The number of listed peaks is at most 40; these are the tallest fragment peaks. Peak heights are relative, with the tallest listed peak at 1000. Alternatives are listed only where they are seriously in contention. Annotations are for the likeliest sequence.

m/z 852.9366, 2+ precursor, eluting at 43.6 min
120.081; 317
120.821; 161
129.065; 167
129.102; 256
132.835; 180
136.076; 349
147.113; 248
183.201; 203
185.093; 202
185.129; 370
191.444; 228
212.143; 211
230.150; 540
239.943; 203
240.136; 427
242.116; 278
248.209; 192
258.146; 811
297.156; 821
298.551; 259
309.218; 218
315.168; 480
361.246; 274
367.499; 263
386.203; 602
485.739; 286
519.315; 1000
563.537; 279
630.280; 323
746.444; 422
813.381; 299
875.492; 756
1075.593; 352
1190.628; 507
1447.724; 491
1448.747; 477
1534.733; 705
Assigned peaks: 147.11 y1 | 361.25 y3 | 519.32 y5 | 746.44 y7 | 875.49 y8 | 1075.59 y10 | 1190.63 y11 | 1447.72 y14 | 258.15 b2 | 315.17 b3 | 386.20 b4 | 630.28 b6 | 129.10 y1-H2O | 240.14 b2-H2O | 297.16 b3-H2O | 230.15 a2 | 129.07 internal GA
Peptide matches:
#1 [+57.0215]-ISGAEDSIENIGTTIK (favoured)
Neutral mass: 1703.859 Da

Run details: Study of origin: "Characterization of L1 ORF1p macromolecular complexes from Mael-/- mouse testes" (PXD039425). The sample derives from Mus musculus. Digestion enzyme: trypsin. Instrument used: Q Exactive. Fragmentation used: HCD.